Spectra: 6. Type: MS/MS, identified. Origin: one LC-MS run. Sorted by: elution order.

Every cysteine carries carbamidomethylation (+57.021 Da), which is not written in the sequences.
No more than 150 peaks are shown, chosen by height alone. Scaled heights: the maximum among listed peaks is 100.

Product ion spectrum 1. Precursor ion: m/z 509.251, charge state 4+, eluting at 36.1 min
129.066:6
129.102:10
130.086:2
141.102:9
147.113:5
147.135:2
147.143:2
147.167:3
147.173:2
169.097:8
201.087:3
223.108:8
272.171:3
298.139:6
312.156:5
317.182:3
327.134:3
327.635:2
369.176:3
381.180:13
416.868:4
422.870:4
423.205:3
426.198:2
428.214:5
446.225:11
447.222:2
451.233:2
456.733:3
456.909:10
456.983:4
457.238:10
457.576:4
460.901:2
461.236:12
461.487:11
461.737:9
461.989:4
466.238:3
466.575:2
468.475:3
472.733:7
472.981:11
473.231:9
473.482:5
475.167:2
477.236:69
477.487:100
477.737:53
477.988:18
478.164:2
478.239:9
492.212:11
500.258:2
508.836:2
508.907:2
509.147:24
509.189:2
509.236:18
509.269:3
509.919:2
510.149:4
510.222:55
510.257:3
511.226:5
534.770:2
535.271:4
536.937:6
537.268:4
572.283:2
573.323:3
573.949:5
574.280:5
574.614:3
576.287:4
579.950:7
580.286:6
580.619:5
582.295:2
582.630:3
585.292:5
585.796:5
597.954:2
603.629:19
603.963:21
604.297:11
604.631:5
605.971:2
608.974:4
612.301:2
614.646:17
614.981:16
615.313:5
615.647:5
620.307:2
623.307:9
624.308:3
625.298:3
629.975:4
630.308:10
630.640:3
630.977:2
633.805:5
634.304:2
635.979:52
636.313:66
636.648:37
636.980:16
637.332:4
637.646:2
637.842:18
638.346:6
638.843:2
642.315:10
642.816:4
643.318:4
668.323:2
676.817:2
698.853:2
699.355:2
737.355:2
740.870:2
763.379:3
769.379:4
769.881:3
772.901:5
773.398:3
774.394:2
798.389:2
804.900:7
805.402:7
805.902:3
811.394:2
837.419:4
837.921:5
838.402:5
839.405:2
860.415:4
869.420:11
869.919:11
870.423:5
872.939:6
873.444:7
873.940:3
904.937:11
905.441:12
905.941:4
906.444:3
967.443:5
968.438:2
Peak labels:
| m/z | ion |
|---|---|
| 147.113 | y1+ |
| 381.180 | y3+ |
| 623.307 | y5+ |
| 312.156 | y5++ |
| 737.355 | y6+ |
| 369.176 | y6++ |
| 838.402 | y7+ |
| 967.443 | y8+ |
| 612.301 | y10++ |
| 676.817 | y11++ |
| 740.870 | y12++ |
| 769.379 | y13++ |
| 804.900 | y14++ |
| 536.937 | y14+++ |
| 869.420 | y15++ |
| 579.950 | y15+++ |
| 904.937 | y16++ |
| 603.629 | y16+++ |
| 635.979 | y17+++ |
| 477.236 | y17++++ |
| 129.066 | b2+ |
| 426.198 | b5+ |
| 811.394 | b9+ |
| 129.102 | y1-H2O+ |
| 130.086 | y1-NH3+ |
| 317.182 | y3-CH4SO+ |
| 446.225 | y4-CH4SO+ |
| 492.212 | y4-H2O+ |
| 774.394 | y7-CH4SO+ |
| 772.901 | y14-CH4SO++ |
| 837.419 | y15-CH4SO++ |
| 860.415 | y15-H2O++ |
| 872.939 | y16-CH4SO++ |
| 298.139 | int(PAE) |
| 477.487 | y17++++ M+1 |
| 477.737 | y17++++ M+2 |
| 477.988 | y17++++ M+3 |
| 537.268 | y14+++ M+1 |
| 580.286 | y15+++ M+1 |
| 580.619 | y15+++ M+2 |
| 603.963 | y16+++ M+1 |
| 604.297 | y16+++ M+2 |
| 604.631 | y16+++ M+3 |
| 624.308 | y5+ M+1 |
| 636.313 | y17+++ M+1 |
| 636.648 | y17+++ M+2 |
| 636.980 | y17+++ M+3 |
| 769.881 | y13++ M+1 |
| 773.398 | y14-CH4SO++ M+1 |
| 805.402 | y14++ M+1 |
| 805.902 | y14++ M+2 |
| 837.921 | y15-CH4SO++ M+1 |
| 839.405 | y7+ M+1 |
| 869.919 | y15++ M+1 |
| 870.423 | y15++ M+2 |
| 873.444 | y16-CH4SO++ M+1 |
| 873.940 | y16-CH4SO++ M+2 |
| 905.441 | y16++ M+1 |
| 905.941 | y16++ M+2 |
| 906.444 | y16++ M+3 |
| 968.438 | y8+ M+1 |
Sequences that fit:
1. GAPAEAGKEQKETNIESM(ox)K [almost certain]
Neutral mass: 2032.975 Da

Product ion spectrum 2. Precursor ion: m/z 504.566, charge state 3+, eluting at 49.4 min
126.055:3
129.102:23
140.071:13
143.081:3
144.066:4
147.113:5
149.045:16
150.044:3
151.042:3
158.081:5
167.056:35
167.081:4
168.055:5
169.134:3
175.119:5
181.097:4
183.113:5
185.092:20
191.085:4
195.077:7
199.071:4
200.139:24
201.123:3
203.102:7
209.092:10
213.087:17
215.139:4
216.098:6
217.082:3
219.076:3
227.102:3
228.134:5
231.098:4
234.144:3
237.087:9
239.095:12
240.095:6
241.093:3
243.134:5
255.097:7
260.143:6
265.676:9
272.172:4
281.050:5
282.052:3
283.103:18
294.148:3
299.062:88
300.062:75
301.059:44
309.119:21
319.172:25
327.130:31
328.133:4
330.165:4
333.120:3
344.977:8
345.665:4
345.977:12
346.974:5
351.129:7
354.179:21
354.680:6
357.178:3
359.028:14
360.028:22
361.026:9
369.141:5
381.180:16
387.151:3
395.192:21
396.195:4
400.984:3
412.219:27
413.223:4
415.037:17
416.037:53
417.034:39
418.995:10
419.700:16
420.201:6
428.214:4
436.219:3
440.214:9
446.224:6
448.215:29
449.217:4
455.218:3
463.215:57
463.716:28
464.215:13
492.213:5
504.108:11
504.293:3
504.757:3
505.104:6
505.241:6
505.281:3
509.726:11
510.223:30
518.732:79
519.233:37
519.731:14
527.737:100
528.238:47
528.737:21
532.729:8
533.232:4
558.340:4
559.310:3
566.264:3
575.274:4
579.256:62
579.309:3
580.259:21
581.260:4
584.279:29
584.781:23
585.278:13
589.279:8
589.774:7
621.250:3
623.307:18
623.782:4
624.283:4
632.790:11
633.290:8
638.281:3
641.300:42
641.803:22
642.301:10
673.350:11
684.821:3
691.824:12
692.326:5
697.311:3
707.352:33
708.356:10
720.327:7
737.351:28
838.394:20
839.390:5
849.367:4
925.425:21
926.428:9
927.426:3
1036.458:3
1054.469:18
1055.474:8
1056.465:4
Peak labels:
| m/z | ion |
|---|---|
| 175.119 | y1+ |
| 319.172 | y3+ |
| 448.215 | y4+ |
| 579.256 | y5+ |
| 707.352 | y6+ |
| 354.179 | y6++ |
| 838.394 | y7+ |
| 419.700 | y7++ |
| 925.425 | y8+ |
| 463.215 | y8++ |
| 1054.469 | y9+ |
| 527.737 | y9++ |
| 584.279 | y10++ |
| 641.300 | y11++ |
| 691.824 | y12++ |
| 231.098 | b2+ |
| 216.098 | y4-NH3++ |
| 345.665 | y6-NH3++ |
| 1036.458 | y9-H2O+ |
| 518.732 | y9-H2O++ |
| 575.274 | y10-H2O++ |
| 632.790 | y11-NH3++ |
| 213.087 | b2-H2O+ |
| 327.130 | b3-H2O+ |
| 440.214 | b4-H2O+ |
| 203.102 | a2+ |
| 199.071 | int(ES-H2O) |
| 200.139 | int(NI-CO) |
| 215.139 | int(IE-CO) |
| 217.082 | int(ES) |
| 228.134 | int(NI) |
| 243.134 | int(IE) |
| 260.143 | int(MK) |
| 330.165 | int(IES) |
| 357.178 | int(NIE) |
| 328.133 | b3-H2O+ M+1 |
| 354.680 | y6++ M+1 |
| 420.201 | y7++ M+1 |
| 449.217 | y4+ M+1 |
| 463.716 | y8++ M+1 |
| 464.215 | y8++ M+2 |
| 519.233 | y9-H2O++ M+1 |
| 519.731 | y9-H2O++ M+2 |
| 528.238 | y9++ M+1 |
| 528.737 | y9++ M+2 |
| 580.259 | y5+ M+1 |
| 581.260 | y5+ M+2 |
| 584.781 | y10++ M+1 |
| 585.278 | y10++ M+2 |
| 633.290 | y11-NH3++ M+1 |
| 641.803 | y11++ M+1 |
| 642.301 | y11++ M+2 |
| 692.326 | y12++ M+1 |
| 708.356 | y6+ M+1 |
| 839.390 | y7+ M+1 |
| 926.428 | y8+ M+1 |
| 927.426 | y8+ M+2 |
| 1055.474 | y9+ M+1 |
Sequences that fit:
1. ETNIESMKMEGSR [almost certain]
Neutral mass: 1510.676 Da

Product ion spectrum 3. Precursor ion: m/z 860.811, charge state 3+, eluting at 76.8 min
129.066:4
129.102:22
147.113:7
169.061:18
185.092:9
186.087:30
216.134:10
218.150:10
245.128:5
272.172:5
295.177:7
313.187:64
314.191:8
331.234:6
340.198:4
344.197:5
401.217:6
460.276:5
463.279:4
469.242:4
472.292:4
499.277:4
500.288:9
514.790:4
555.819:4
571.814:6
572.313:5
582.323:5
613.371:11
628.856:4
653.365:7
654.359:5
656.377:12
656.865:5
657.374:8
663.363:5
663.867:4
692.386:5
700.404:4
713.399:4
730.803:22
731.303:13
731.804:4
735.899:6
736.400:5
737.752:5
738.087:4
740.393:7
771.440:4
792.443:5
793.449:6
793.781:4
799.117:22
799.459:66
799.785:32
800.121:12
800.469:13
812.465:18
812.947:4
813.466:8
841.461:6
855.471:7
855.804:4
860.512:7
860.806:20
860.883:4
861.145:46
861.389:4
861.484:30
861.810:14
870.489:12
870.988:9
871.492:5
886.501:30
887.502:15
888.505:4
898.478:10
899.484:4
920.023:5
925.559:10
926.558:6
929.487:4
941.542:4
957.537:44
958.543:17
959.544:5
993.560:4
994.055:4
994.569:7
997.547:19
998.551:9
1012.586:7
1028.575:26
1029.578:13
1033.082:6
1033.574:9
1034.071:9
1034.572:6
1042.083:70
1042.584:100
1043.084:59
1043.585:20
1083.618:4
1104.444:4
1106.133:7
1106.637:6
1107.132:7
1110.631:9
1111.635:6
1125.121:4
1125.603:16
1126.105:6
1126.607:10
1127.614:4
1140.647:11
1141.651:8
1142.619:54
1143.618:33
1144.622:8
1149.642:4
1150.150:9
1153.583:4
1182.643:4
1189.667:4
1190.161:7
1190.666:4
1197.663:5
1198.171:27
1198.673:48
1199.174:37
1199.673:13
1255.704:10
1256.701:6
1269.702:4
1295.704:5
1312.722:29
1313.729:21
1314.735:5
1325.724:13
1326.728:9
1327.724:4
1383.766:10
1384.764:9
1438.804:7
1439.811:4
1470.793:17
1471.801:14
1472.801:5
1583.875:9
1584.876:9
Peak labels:
| m/z | ion |
|---|---|
| 147.113 | y1+ |
| 218.150 | y2+ |
| 331.234 | y3+ |
| 460.276 | y4+ |
| 886.501 | y8+ |
| 957.537 | y9+ |
| 1028.575 | y10+ |
| 514.790 | y10++ |
| 1142.619 | y11+ |
| 571.814 | y11++ |
| 1255.704 | y12+ |
| 1312.722 | y13+ |
| 656.865 | y13++ |
| 1383.766 | y14+ |
| 692.386 | y14++ |
| 1470.793 | y15+ |
| 735.899 | y15++ |
| 1583.875 | y16+ |
| 792.443 | y16++ |
| 870.489 | y18++ |
| 920.023 | y19++ |
| 993.560 | y20++ |
| 1042.083 | y21++ |
| 1106.133 | y22++ |
| 1149.642 | y23++ |
| 1198.171 | y24++ |
| 799.117 | y24+++ |
| 186.087 | b2+ |
| 841.461 | b8+ |
| 898.478 | b9+ |
| 997.547 | b10+ |
| 499.277 | b10++ |
| 1110.631 | b11+ |
| 555.819 | b11++ |
| 1197.663 | b12+ |
| 1325.724 | b14+ |
| 663.363 | b14++ |
| 1438.804 | b15+ |
| 1125.603 | b23++ |
| 129.102 | y1-H2O+ |
| 1295.704 | y13-NH3+ |
| 1033.082 | y21-H2O++ |
| 1033.574 | y21-NH3++ |
| 1140.647 | y23-H2O++ |
| 1189.667 | y24-NH3++ |
| 169.061 | b2-NH3+ |
| 654.359 | b14-H2O++ |
| 813.466 | a8+ |
| 860.806 | parent+++ |
| 129.066 | int(AG) |
| 185.092 | int(PS) |
| 216.134 | int(SK) |
| 245.128 | int(PF) |
| 295.177 | int(PSK-H2O) |
| 313.187 | int(PSK) |
| 340.198 | int(PNK) |
| 344.197 | int(PFV) |
| 401.217 | int(PFVG) |
| 469.242 | int(PNKE) |
| 472.292 | int(KPFV) |
| 500.288 | int(PFVGV) |
| 582.323 | int(PNKEL) |
| 613.371 | int(PFVGVL) |
| 653.365 | int(PNKELA) |
| 656.377 | int(PSKPFV) |
| 314.191 | int(PSK) M+1 |
| 572.313 | y11++ M+1 |
| 663.867 | b14++ M+1 |
| 736.400 | y15++ M+1 |
| 861.145 | parent+++ M+1 |
| 861.484 | parent+++ M+2 |
| 870.988 | y18++ M+1 |
| 871.492 | y18++ M+2 |
| 887.502 | y8+ M+1 |
| 888.505 | y8+ M+2 |
| 899.484 | b9+ M+1 |
| 958.543 | y9+ M+1 |
| 959.544 | y9+ M+2 |
| 994.055 | y20++ M+1 |
| 998.551 | b10+ M+1 |
| 1029.578 | y10+ M+1 |
| 1034.071 | y21-NH3++ M+1 |
| 1034.572 | y21-NH3++ M+2 |
| 1042.584 | y21++ M+1 |
| 1043.084 | y21++ M+2 |
| 1043.585 | y21++ M+3 |
| 1106.637 | y22++ M+1 |
| 1107.132 | y22++ M+2 |
| 1111.635 | b11+ M+1 |
| 1126.105 | b23++ M+1 |
| 1126.607 | b23++ M+2 |
| 1143.618 | y11+ M+1 |
| 1144.622 | y11+ M+2 |
| 1150.150 | y23++ M+1 |
| 1190.161 | y24-NH3++ M+1 |
| 1190.666 | y24-NH3++ M+2 |
| 1198.673 | y24++ M+1 |
| 1199.174 | y24++ M+2 |
| 1199.673 | y24++ M+3 |
| 1256.701 | y12+ M+1 |
| 1313.729 | y13+ M+1 |
| 1314.735 | y13+ M+2 |
| 1326.728 | b14+ M+1 |
| 1327.724 | b14+ M+2 |
| 1384.764 | y14+ M+1 |
| 1439.811 | b15+ M+1 |
| 1471.801 | y15+ M+1 |
| 1472.801 | y15+ M+2 |
| 1584.876 | y16+ M+1 |
Sequences that fit:
1. GQPSKPFVGVLSAGINAASPNKELAK [almost certain]
Neutral mass: 2579.411 Da

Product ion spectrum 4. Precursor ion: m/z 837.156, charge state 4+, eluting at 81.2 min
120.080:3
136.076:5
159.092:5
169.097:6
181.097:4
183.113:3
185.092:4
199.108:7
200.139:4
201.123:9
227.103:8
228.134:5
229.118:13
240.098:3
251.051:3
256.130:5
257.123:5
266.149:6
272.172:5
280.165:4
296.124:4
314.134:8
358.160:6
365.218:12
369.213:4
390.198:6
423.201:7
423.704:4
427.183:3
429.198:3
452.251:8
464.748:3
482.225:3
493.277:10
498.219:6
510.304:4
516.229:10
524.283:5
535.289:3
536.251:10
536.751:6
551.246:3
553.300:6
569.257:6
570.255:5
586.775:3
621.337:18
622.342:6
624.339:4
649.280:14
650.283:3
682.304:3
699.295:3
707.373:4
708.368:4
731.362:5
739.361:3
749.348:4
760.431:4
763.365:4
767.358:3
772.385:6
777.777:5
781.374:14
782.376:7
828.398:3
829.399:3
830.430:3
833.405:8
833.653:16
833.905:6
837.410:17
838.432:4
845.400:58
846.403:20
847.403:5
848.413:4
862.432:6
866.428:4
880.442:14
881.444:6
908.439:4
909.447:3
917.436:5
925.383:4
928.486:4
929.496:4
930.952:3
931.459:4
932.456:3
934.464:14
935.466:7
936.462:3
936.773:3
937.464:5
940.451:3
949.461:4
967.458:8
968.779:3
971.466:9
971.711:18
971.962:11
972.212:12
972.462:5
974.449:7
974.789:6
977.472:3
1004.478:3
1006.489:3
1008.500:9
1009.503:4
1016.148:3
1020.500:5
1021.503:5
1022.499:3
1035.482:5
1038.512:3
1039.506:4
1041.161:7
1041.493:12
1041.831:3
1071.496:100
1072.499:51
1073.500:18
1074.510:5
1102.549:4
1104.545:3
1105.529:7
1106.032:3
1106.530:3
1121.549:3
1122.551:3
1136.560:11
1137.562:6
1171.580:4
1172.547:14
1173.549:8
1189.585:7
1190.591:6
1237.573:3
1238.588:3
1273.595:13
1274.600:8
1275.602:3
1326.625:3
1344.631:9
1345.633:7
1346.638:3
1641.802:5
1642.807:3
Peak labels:
| m/z | ion |
|---|---|
| 390.198 | y4+ |
| 649.280 | y7+ |
| 845.400 | y9+ |
| 423.201 | y9++ |
| 974.449 | y10+ |
| 1071.496 | y11+ |
| 536.251 | y11++ |
| 1172.547 | y12+ |
| 586.775 | y12++ |
| 1273.595 | y13+ |
| 1344.631 | y14+ |
| 1641.802 | y17+ |
| 1105.529 | y23++ |
| 229.118 | b2+ |
| 358.160 | b3+ |
| 429.198 | b4+ |
| 516.229 | b5+ |
| 781.374 | b8+ |
| 880.442 | b9+ |
| 1008.500 | b10+ |
| 1136.560 | b11+ |
| 1326.625 | y14-H2O+ |
| 940.451 | y20-NH3++ |
| 498.219 | b5-H2O+ |
| 763.365 | b8-H2O+ |
| 862.432 | b9-H2O+ |
| 201.123 | a2+ |
| 169.097 | int(PA) |
| 181.097 | int(PT-H2O) |
| 185.092 | int(SP) |
| 199.108 | int(PT) |
| 200.139 | int(VQ-CO) |
| 227.103 | int(PE) |
| 228.134 | int(VQ) |
| 256.130 | int(ASP) |
| 257.123 | int(QQ) |
| 266.149 | int(PPA) |
| 296.124 | int(PTD-H2O) |
| 314.134 | int(PTD) |
| 365.218 | int(PPAV) |
| 369.213 | int(PTVA) |
| 482.225 | int(PTDPA) |
| 493.277 | int(PPAVQ) |
| 524.283 | int(PAVQQ) |
| 553.300 | int(PASPTV) |
| 569.257 | int(PTDPAS) |
| 621.337 | int(PPAVQQ) |
| 423.704 | y9++ M+1 |
| 536.751 | y11++ M+1 |
| 570.255 | int(PTDPAS) M+1 |
| 622.342 | int(PPAVQQ) M+1 |
| 650.283 | y7+ M+1 |
| 782.376 | b8+ M+1 |
| 846.403 | y9+ M+1 |
| 847.403 | y9+ M+2 |
| 848.413 | y9+ M+3 |
| 881.444 | b9+ M+1 |
| 1009.503 | b10+ M+1 |
| 1072.499 | y11+ M+1 |
| 1073.500 | y11+ M+2 |
| 1074.510 | y11+ M+3 |
| 1106.032 | y23++ M+1 |
| 1106.530 | y23++ M+2 |
| 1137.562 | b11+ M+1 |
| 1173.549 | y12+ M+1 |
| 1274.600 | y13+ M+1 |
| 1275.602 | y13+ M+2 |
| 1345.633 | y14+ M+1 |
| 1346.638 | y14+ M+2 |
| 1642.807 | y17+ M+1 |
Sequences that fit:
1. VEEASPPAVQQPTDPASPTVATTPEPVGSDAGDK [almost certain]
Neutral mass: 3344.595 Da

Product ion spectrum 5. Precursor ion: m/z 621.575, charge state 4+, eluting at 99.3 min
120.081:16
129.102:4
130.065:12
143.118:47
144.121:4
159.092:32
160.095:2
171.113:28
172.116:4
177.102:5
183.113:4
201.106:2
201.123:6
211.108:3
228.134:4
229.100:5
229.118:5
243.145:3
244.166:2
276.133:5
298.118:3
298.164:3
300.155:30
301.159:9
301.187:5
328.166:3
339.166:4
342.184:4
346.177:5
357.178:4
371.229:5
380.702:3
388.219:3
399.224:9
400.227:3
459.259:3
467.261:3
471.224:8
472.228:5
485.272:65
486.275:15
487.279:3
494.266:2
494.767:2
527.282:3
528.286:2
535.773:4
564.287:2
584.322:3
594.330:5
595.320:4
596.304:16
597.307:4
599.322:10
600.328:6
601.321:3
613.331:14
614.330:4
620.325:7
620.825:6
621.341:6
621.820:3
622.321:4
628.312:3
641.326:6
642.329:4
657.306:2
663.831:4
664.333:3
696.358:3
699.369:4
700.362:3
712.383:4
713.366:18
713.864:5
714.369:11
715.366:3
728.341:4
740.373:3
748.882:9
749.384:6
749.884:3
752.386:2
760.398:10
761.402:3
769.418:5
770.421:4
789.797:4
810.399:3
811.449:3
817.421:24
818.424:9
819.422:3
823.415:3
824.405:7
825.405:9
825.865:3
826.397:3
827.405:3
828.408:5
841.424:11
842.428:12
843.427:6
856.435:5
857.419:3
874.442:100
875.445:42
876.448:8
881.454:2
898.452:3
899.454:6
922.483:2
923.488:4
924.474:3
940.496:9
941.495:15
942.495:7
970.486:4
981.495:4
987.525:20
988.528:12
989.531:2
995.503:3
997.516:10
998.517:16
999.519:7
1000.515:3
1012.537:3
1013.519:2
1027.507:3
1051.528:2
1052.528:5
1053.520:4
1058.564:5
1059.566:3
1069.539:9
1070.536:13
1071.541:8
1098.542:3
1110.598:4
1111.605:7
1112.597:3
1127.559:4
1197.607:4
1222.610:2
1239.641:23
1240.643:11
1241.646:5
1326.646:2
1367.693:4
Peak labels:
| m/z | ion |
|---|---|
| 244.166 | y2+ |
| 301.187 | y3+ |
| 388.219 | y4+ |
| 485.272 | y5+ |
| 613.331 | y6+ |
| 760.398 | y7+ |
| 380.702 | y7++ |
| 817.421 | y8+ |
| 874.442 | y9+ |
| 987.525 | y10+ |
| 494.266 | y10++ |
| 1058.564 | y11+ |
| 171.113 | b2+ |
| 300.155 | b3+ |
| 399.224 | b4+ |
| 527.282 | b5+ |
| 641.326 | b6+ |
| 769.418 | b7+ |
| 997.516 | b9+ |
| 1110.598 | b10+ |
| 1239.641 | b11+ |
| 713.366 | b12++ |
| 748.882 | b13++ |
| 129.102 | y1-H2O+ |
| 467.261 | y5-H2O+ |
| 595.320 | y6-H2O+ |
| 596.304 | y6-NH3+ |
| 298.164 | y6-H2O++ |
| 856.435 | y9-H2O+ |
| 857.419 | y9-NH3+ |
| 1197.607 | y22-H2O++ |
| 1222.610 | b11-NH3+ |
| 740.373 | b13-NH3++ |
| 143.118 | a2+ |
| 371.229 | a4+ |
| 201.106 | int(PM-CO) |
| 201.123 | int(VE-CO) |
| 211.108 | int(VE-H2O) |
| 228.134 | int(VQ) |
| 229.100 | int(PM) |
| 229.118 | int(VE) |
| 243.145 | int(NK) |
| 276.133 | int(FQ) |
| 339.166 | int(PSGP) |
| 342.184 | int(PMI) |
| 357.178 | int(EVQ) |
| 471.224 | int(PMIE) |
| 657.306 | int(PMIEW) |
| 728.341 | int(PMIEWA) |
| 120.081 | imm F |
| 159.092 | imm W |
| 144.121 | a2+ M+1 |
| 160.095 | imm W M+1 |
| 172.116 | b2+ M+1 |
| 301.159 | b3+ M+1 |
| 400.227 | b4+ M+1 |
| 486.275 | y5+ M+1 |
| 487.279 | y5+ M+2 |
| 494.767 | y10++ M+1 |
| 597.307 | y6-NH3+ M+1 |
| 614.330 | y6+ M+1 |
| 642.329 | b6+ M+1 |
| 713.864 | b12++ M+1 |
| 749.384 | b13++ M+1 |
| 749.884 | b13++ M+2 |
| 761.402 | y7+ M+1 |
| 770.421 | b7+ M+1 |
| 818.424 | y8+ M+1 |
| 819.422 | y8+ M+2 |
| 875.445 | y9+ M+1 |
| 876.448 | y9+ M+2 |
| 988.528 | y10+ M+1 |
| 989.531 | y10+ M+2 |
| 1059.566 | y11+ M+1 |
| 1240.643 | b11+ M+1 |
| 1241.646 | b11+ M+2 |
Sequences that fit:
1. AVEVQNKPMIEWALGGFQPSGPK [almost certain]
Neutral mass: 2482.271 Da

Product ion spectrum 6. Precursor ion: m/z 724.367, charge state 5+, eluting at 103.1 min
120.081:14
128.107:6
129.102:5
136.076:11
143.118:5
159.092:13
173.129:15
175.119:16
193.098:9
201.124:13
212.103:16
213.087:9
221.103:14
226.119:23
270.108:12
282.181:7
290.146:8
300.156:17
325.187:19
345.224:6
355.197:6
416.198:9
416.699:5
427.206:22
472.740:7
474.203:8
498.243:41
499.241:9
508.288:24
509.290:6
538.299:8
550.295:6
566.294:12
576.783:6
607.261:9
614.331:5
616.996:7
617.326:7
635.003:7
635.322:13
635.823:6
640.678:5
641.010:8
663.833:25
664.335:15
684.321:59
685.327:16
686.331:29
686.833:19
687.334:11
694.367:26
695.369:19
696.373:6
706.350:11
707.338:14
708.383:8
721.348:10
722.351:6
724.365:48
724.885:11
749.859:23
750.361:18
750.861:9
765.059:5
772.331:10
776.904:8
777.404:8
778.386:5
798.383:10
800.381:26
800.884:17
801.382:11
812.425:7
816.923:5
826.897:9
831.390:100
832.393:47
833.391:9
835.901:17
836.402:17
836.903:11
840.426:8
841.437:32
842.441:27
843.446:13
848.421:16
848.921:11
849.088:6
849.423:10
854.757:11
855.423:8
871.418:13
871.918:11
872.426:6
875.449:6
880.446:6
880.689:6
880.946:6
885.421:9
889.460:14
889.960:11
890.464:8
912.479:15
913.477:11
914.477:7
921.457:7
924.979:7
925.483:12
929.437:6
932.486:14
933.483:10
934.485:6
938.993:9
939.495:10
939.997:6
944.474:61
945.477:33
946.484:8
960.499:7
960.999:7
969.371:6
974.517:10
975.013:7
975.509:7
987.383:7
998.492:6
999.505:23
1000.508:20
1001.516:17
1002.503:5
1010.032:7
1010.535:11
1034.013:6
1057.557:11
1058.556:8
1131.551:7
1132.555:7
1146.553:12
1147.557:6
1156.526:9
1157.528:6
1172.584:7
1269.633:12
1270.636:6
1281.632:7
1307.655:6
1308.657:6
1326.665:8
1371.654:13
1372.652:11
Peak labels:
| m/z | ion |
|---|---|
| 175.119 | y1+ |
| 290.146 | y2+ |
| 427.206 | y3+ |
| 498.243 | y4+ |
| 684.321 | y5+ |
| 831.390 | y6+ |
| 416.198 | y6++ |
| 944.474 | y7+ |
| 472.740 | y7++ |
| 1057.557 | y8+ |
| 1172.584 | y9+ |
| 1269.633 | y10+ |
| 635.322 | y10++ |
| 1326.665 | y11+ |
| 663.833 | y11++ |
| 721.348 | y12++ |
| 749.859 | y13++ |
| 800.381 | y14++ |
| 835.901 | y15++ |
| 871.418 | y16++ |
| 201.124 | b2+ |
| 566.294 | b5+ |
| 776.904 | b13++ |
| 889.460 | b15++ |
| 938.993 | b16++ |
| 974.517 | b17++ |
| 1010.032 | b18++ |
| 1308.657 | y11-H2O+ |
| 826.897 | y15-H2O++ |
| 282.181 | b3-H2O+ |
| 694.367 | b12-H2O++ |
| 816.923 | b14-NH3++ |
| 173.129 | a2+ |
| 538.299 | a5+ |
| 724.365 | parent^5 |
| 213.087 | int(PD) |
| 226.119 | int(PQ) |
| 270.108 | int(DGP) |
| 325.187 | int(PQV) |
| 120.081 | imm F |
| 159.092 | imm W |
| 416.699 | y6++ M+1 |
| 635.823 | y10++ M+1 |
| 664.335 | y11++ M+1 |
| 685.327 | y5+ M+1 |
| 750.361 | y13++ M+1 |
| 750.861 | y13++ M+2 |
| 777.404 | b13++ M+1 |
| 800.884 | y14++ M+1 |
| 801.382 | y14++ M+2 |
| 832.393 | y6+ M+1 |
| 833.391 | y6+ M+2 |
| 836.402 | y15++ M+1 |
| 836.903 | y15++ M+2 |
| 871.918 | y16++ M+1 |
| 872.426 | y16++ M+2 |
| 889.960 | b15++ M+1 |
| 890.464 | b15++ M+2 |
| 939.495 | b16++ M+1 |
| 939.997 | b16++ M+2 |
| 945.477 | y7+ M+1 |
| 946.484 | y7+ M+2 |
| 975.013 | b17++ M+1 |
| 975.509 | b17++ M+2 |
| 1010.535 | b18++ M+1 |
| 1058.556 | y8+ M+1 |
| 1270.636 | y10+ M+1 |
Sequences that fit:
1. VTVEHPDKLEEKFPQVAATGDGPDIIFWAHDR [almost certain]
Neutral mass: 3616.799 Da

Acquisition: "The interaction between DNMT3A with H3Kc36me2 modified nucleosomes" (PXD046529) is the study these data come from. The sample analysed here came from Homo sapiens. DNMT3A1(1-427):H3Kc36me2 nucleosome complex cross-linked with EDC/sulfo-NHS, high-MW SDS-PAGE bands excised, trypsin digested, StageTip desalted; EASY-Spray 50 cm C18 nanoLC, Orbitrap Fusion Lumos, DDA, HCD, high/high acquisition. The sample: material: recombinant DNMT3A1 (1-427) in complex with H3Kc36me2 nucleosomes; treatment: EDC/sulfo-NHS cross-linking; extract: gel bands above DNMT3A1 1-427, tryptic digest. Proteins were cut into peptides with trypsin. The measurements were made on Orbitrap Fusion Lumos.